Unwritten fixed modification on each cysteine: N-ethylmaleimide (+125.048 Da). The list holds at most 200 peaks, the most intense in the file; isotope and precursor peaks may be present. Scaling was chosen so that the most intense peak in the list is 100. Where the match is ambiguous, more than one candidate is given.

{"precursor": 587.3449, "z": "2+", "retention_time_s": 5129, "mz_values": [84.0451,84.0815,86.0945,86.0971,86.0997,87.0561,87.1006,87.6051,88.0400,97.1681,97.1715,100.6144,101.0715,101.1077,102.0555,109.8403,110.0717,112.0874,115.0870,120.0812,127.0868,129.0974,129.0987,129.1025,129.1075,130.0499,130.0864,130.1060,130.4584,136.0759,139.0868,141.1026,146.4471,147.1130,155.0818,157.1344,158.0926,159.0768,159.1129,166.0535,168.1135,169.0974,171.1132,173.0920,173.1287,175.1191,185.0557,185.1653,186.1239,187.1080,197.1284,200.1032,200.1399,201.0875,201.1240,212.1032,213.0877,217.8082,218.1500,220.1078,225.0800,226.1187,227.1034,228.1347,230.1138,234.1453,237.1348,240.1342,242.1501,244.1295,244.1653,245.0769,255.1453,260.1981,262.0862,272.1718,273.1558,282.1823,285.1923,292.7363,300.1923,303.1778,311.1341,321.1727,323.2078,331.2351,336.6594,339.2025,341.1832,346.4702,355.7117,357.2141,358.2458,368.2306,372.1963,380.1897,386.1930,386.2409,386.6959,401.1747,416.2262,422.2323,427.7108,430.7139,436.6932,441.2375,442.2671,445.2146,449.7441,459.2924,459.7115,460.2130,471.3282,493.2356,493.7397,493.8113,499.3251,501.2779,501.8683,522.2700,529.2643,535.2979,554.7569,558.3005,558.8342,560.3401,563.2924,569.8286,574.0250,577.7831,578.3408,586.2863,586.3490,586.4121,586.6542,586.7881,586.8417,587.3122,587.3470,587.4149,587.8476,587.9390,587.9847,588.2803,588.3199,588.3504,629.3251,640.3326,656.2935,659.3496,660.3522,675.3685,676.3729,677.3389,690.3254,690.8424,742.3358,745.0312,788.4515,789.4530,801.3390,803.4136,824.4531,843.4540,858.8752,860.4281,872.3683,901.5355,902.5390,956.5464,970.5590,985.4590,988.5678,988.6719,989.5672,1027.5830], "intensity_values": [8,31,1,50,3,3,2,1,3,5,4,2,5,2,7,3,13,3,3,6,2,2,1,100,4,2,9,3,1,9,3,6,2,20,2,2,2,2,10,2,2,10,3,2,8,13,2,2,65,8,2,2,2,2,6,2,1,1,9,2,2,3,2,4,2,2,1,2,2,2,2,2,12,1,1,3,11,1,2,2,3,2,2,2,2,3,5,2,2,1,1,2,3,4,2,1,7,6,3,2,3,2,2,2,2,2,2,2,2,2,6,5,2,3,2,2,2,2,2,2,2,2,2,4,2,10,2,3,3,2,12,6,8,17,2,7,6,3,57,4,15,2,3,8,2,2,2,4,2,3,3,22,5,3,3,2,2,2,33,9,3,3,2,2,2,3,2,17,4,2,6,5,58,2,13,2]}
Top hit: GKSILDTQLAK
Confidence: almost certain
Bonds covered: 10 of 10; Measured neutral mass: 1172.675 Da; Stretches of unproven order: none
Interpreted peaks:
- y1, 147.1130
- y2, 218.1500
- y3, 331.2351
- y4, 459.2924
- y5, 560.3401
- y6, 675.3685
- y7, 788.4515
- y8, 901.5355
- y9, 988.5678
- y10^2+, 558.8342
- b2, 186.1239
- b3, 273.1558
- b4, 386.2409
- b5, 499.3251
- b8, 843.4540
- b8^2+, 422.2323
- b9, 956.5464
- b10, 1027.5830
- y1-H2O, 129.1025
- y1-NH3, 130.0864
- y2-H2O, 200.1399
- y2-NH3, 201.1240
- y4-NH3, 442.2671
- y9-H2O, 970.5590
- b2-H2O, 168.1135
- b2-NH3, 169.0974
- b3-H2O, 255.1453
- b4-H2O, 368.2306
- a4, 358.2458
- a5, 471.3282
- parent-H2O^2+, 578.3408
- parent^2+, 587.3470
- int. TQ-H2O, 212.1032
- int. TQ, 230.1138
- int. QL, 242.1501
- imm Q-NH3, 84.0451
- imm K-NH3, 84.0815
- imm L/I, 86.0971
- imm D, 88.0400
- imm Q, 101.0715
- imm K, 101.1077
- imm L/I M+1, 87.1006
- parent^2+ M+1, 587.8476
- y6 M+1, 676.3729
- y7 M+1, 789.4530
- y8 M+1, 902.5390
- y9 M+1, 989.5672

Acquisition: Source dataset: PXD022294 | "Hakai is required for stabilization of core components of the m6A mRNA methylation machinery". In terms of species, the sample is from Drosophila melanogaster. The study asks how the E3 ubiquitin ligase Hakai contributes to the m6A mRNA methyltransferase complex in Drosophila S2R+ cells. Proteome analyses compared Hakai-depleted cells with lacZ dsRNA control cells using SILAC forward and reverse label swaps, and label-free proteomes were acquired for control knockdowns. Conditions of this sample: strain: S2R+; material: cells; genotype: control knockdown (lacZ dsRNA). Digestion of the proteins employed trypsin. Spectra from Q Exactive Plus, fragmentation method HCD.